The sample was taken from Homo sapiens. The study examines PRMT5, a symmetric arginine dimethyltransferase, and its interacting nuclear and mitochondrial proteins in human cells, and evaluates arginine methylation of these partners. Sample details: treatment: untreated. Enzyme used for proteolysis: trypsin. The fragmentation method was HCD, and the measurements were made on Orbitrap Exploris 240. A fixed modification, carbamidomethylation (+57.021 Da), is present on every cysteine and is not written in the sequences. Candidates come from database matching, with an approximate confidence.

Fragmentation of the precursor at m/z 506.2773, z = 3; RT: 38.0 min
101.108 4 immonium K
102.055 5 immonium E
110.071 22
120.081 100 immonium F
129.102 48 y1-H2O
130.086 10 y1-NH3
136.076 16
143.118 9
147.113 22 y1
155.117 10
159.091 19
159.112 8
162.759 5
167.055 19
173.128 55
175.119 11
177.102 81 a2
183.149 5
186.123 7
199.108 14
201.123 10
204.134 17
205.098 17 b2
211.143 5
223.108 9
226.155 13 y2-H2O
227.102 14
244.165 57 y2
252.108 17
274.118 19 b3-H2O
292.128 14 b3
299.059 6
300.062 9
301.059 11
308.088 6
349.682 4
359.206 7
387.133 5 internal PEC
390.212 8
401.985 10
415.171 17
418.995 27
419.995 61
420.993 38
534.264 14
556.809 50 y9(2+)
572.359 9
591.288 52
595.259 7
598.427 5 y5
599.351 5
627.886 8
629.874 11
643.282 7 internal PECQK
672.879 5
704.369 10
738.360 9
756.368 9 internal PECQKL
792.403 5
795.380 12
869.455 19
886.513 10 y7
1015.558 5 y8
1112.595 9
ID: GFSIPECQKLLPK (99%)
Mods: only the fixed ones | Precursor mass error: -1.2 ppm | Intensity explained: 42% | Cleavages seen: 8 of 12 | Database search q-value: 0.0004 | Organism: Homo sapiens